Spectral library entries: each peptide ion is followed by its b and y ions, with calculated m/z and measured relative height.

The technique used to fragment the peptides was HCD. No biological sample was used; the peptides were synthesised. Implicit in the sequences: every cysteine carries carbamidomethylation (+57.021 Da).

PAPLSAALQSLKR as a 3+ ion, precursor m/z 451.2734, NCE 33
```text
169.097 : 667 (b2)
175.119 : 399 (y1)
408.259 : 217 (y7 2+)
416.298 : 165 (y3)
443.777 : 211 (y8 2+)
487.293 : 1000 (y9 2+)
503.330 : 703 (y4)
543.835 : 422 (y10 2+)
592.362 : 875 (y11 2+)
608.340 : 211 (b7)
627.880 : 242 (y12 2+)
631.389 : 547 (y5)
744.473 : 497 (y6)
815.510 : 332 (y7)
886.547 : 203 (y8)
973.579 : 833 (y9)
1086.663 : 169 (y10)
```

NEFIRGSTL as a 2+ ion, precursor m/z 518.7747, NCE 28
```text
132.102 : 129 (y1)
233.150 : 99 (y2)
244.093 : 331 (b2)
359.188 : 16 (b6 2+)
391.161 : 151 (b3)
397.232 : 17 (y7 2+)
402.704 : 8 (b7 2+)
453.227 : 8 (b8 2+)
461.753 : 12 (y8 2+)
504.245 : 6 (b4)
533.304 : 178 (y5)
646.388 : 380 (y6)
660.346 : 41 (b5)
717.368 : 16 (b6)
793.457 : 1000 (y7)
804.400 : 89 (b7)
905.448 : 91 (b8)
922.499 : 60 (y8)
```

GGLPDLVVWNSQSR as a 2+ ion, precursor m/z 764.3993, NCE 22
```text
175.119 : 12 (y1)
228.134 : 31 (b3)
262.151 : 29 (y2)
325.187 : 11 (b4)
390.210 : 17 (y3)
440.214 : 18 (b5)
477.242 : 54 (y4)
544.796 : 4 (y9 2+)
553.298 : 114 (b6)
591.284 : 121 (y5)
650.836 : 1000 (y11 2+)
652.366 : 240 (b7)
707.378 : 43 (y12 2+)
751.435 : 166 (b8)
777.364 : 332 (y6)
876.432 : 392 (y7)
937.514 : 56 (b9)
975.501 : 165 (y8)
1051.557 : 17 (b10)
1088.585 : 31 (y9)
1138.589 : 5 (b11)
1203.612 : 24 (y10)
1266.648 : 12 (b12)
1300.664 : 57 (y11)
1353.680 : 5 (b13)
```

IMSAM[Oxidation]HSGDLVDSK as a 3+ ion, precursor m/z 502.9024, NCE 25
```text
147.113 : 14 (y1)
234.145 : 128 (y2)
245.132 : 78 (b2)
332.164 : 5 (b3)
349.172 : 28 (y3)
479.235 : 21 (y9 2+)
552.753 : 43 (y10 2+)
561.324 : 21 (y5)
588.272 : 50 (y11 2+)
631.788 : 1000 (y12 2+)
637.281 : 14 (b12 2+)
697.308 : 516 (y13 2+)
733.373 : 31 (y7)
820.405 : 35 (y8)
946.376 : 4 (b9)
957.464 : 35 (y9)
1059.460 : 4 (b10)
```

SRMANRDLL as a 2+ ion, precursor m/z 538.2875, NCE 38
```text
132.102 : 232 (y1)
244.140 : 212 (b2)
245.186 : 52 (y2)
358.685 : 179 (b6 2+)
375.181 : 48 (b3)
416.198 : 1000 (b7 2+)
446.218 : 144 (b4)
472.740 : 100 (b8 2+)
494.771 : 76 (y8 2+)
560.261 : 182 (b5)
630.357 : 132 (y5)
701.394 : 395 (y6)
832.435 : 777 (y7)
```

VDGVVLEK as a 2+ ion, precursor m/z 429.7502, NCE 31
```text
147.113 : 284 (y1)
215.103 : 344 (b2)
272.124 : 525 (b3)
276.155 : 362 (y2)
371.193 : 293 (b4)
389.239 : 587 (y3)
488.308 : 469 (y4)
587.376 : 65 (y5)
644.398 : 784 (y6)
759.425 : 1000 (y7)
```

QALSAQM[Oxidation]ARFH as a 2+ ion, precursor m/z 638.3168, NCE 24
```text
156.077 : 849 (y1)
200.103 : 659 (b2)
303.145 : 287 (y2)
313.187 : 727 (b3)
400.219 : 171 (b4)
403.192 : 37 (y6 2+)
438.711 : 128 (y7 2+)
459.246 : 254 (y3)
471.256 : 100 (b5)
482.227 : 411 (y8 2+)
487.248 : 24 (b9 2+)
530.283 : 339 (y4)
538.769 : 904 (y9 2+)
560.782 : 319 (b10 2+)
574.287 : 361 (y10 2+)
599.315 : 84 (b6)
677.319 : 360 (y5)
746.350 : 49 (b7)
805.377 : 514 (y6)
817.387 : 41 (b8)
876.414 : 446 (y7)
963.447 : 1000 (y8)
973.488 : 170 (b9)
1076.531 : 486 (y9)
1120.557 : 376 (b10)
1147.568 : 50 (y10)
```

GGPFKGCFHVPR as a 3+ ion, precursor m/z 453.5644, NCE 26
```text
115.050 : 133 (b2)
175.119 : 117 (y1)
212.103 : 166 (b3)
254.653 : 315 (y4 2+)
272.172 : 650 (y2)
328.187 : 130 (y5 2+)
359.171 : 31 (b4)
371.240 : 716 (y3)
408.203 : 31 (y6 2+)
436.713 : 736 (y7 2+)
494.727 : 470 (b9 2+)
500.761 : 1000 (y8 2+)
508.299 : 462 (y4)
544.261 : 112 (b10 2+)
574.295 : 954 (y9 2+)
622.821 : 557 (y10 2+)
655.367 : 86 (y5)
704.318 : 167 (b7)
851.387 : 215 (b8)
872.420 : 206 (y7)
```

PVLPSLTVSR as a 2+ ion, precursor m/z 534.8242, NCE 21
```text
175.119 : 3 (y1)
197.128 : 464 (b2)
262.151 : 6 (y2)
310.213 : 613 (b3)
361.219 : 7 (y3)
380.222 : 44 (y7 2+)
407.265 : 10 (b4)
436.764 : 274 (y8 2+)
462.267 : 25 (y4)
494.297 : 8 (b5)
575.351 : 11 (y5)
607.381 : 11 (b6)
662.383 : 28 (y6)
759.436 : 1000 (y7)
872.520 : 333 (y8)
971.588 : 31 (y9)
```

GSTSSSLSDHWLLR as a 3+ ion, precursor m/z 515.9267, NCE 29
```text
145.061 : 115 (b2)
175.119 : 108 (y1)
288.203 : 68 (y2)
294.187 : 5 (y4 2+)
333.140 : 10 (b4)
362.716 : 107 (y5 2+)
401.287 : 114 (y3)
420.230 : 31 (y6 2+)
463.746 : 201 (y7 2+)
507.205 : 4 (b6)
520.288 : 182 (y8 2+)
563.804 : 392 (y9 2+)
587.366 : 212 (y4)
607.320 : 897 (y10 2+)
650.836 : 1000 (y11 2+)
701.360 : 471 (y12 2+)
724.425 : 95 (y5)
839.452 : 60 (y6)
926.484 : 168 (y7)
1039.568 : 35 (y8)
1126.600 : 30 (y9)
1213.632 : 12 (y10)
```

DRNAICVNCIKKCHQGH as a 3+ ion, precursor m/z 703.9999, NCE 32
```text
156.077 : 1000 (y1)
213.098 : 222 (y2)
272.135 : 56 (b2)
341.157 : 88 (y3)
447.722 : 76 (y7 2+)
478.216 : 69 (y4)
552.240 : 65 (b9 2+)
570.299 : 243 (b5)
638.246 : 101 (y5)
730.330 : 117 (b6)
766.341 : 140 (y6)
829.398 : 126 (b7)
885.421 : 140 (b14 2+)
894.436 : 216 (y7)
943.441 : 111 (b8)
949.451 : 219 (b15 2+)
977.961 : 285 (b16 2+)
1216.556 : 78 (b10)
```

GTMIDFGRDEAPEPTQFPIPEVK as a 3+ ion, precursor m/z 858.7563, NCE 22
```text
147.113 : 76 (y1)
246.181 : 52 (y2)
290.117 : 51 (b3)
403.201 : 61 (b4)
472.277 : 355 (y4)
578.324 : 1000 (y10 2+)
597.266 : 124 (b11 2+)
645.793 : 83 (b12 2+)
682.413 : 455 (y6)
691.372 : 777 (y12 2+)
710.314 : 280 (b13 2+)
726.890 : 119 (y13 2+)
758.840 : 49 (b14 2+)
829.482 : 233 (y7)
873.394 : 127 (b16 2+)
946.928 : 182 (b17 2+)
955.486 : 124 (y17 2+)
957.540 : 95 (y8)
1029.021 : 140 (y18 2+)
1051.996 : 85 (b19 2+)
1058.588 : 92 (y9)
1086.534 : 353 (y19 2+)
1122.488 : 117 (b10)
1143.076 : 122 (y20 2+)
1155.641 : 385 (y10)
1193.526 : 625 (b11)
1284.683 : 83 (y11)
1381.736 : 106 (y12)
1419.621 : 412 (b13)
```

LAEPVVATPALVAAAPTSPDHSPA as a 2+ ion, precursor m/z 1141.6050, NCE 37
```text
185.128 : 699 (b2)
187.108 : 94 (y2)
274.140 : 72 (y3)
314.171 : 298 (b3)
411.199 : 242 (y4)
510.292 : 271 (b5)
526.226 : 34 (y5)
609.361 : 151 (b6)
623.278 : 537 (y6)
680.398 : 61 (b7)
710.310 : 208 (y7)
781.445 : 39 (b8)
811.358 : 57 (y8)
908.411 : 1000 (y9)
979.448 : 312 (y10)
1050.485 : 156 (y11)
1121.522 : 227 (y12)
1220.591 : 131 (y13)
1333.675 : 47 (y14)
1404.712 : 34 (y15)
1501.765 : 374 (y16)
1602.812 : 78 (y17)
1673.849 : 95 (y18)
1772.918 : 22 (y19)
```